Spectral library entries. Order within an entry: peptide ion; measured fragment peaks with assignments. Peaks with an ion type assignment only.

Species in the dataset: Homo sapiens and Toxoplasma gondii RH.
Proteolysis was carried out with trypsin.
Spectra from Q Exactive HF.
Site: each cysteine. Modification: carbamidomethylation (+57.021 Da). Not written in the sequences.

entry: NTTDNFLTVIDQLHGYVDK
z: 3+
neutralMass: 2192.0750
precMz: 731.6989
mz_values: [120.081, 129.102, 136.076, 147.113, 173.129, 188.104, 197.129, 201.124, 215.139, 216.099, 229.120, 230.077, 262.142, 331.127, 361.207, 377.148, 416.221, 436.232, 471.239, 524.273, 581.297, 594.310, 685.357, 718.354, 831.430, 1074.526, 1187.611, 1286.681, 1387.729]
intensity_values: [9, 3, 7, 3, 3, 3, 2, 6, 2, 3, 2, 2, 2, 3, 2, 3, 2, 4, 3, 4, 16, 14, 8, 36, 13, 57, 100, 48, 57]
ion: ["imm(F)", "y1-H2O", "imm(Y)", "y1", "internal-TV-CO", "a2", "internal-LT-H2O", "internal-TV", "internal-LT", "b2", "internal-ID", "internal-DN", "y2", "internal-TDN", "y3", "internal-DNF", "y7^2+", "internal-QLHG", "internal-LHGY", "y4", "y5", "y10^2+", "y12-H2O^2+", "y6", "y7", "y9", "y10", "y11", "y12"]
Certainty: very high

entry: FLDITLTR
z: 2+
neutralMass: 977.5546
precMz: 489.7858
mz_values: [120.081, 175.119, 201.124, 229.119, 233.165, 259.141, 261.160, 312.156, 330.166, 372.225, 376.188, 389.251, 473.275, 585.371, 603.384, 700.397, 718.410, 831.496]
intensity_values: [8, 2, 1, 1, 10, 2, 2, 1, 2, 1, 4, 3, 1, 1, 30, 4, 100, 23]
ion: ["imm(F)", "y1", "internal-LD-CO", "internal-LD", "a2", "y2-NH3", "b2", "internal-DIT-H2O", "internal-DIT", "y3-NH3", "b3", "y3", "y4-NH3", "y5-H2O", "y5", "y6-H2O", "y6", "y7"]
Certainty: very high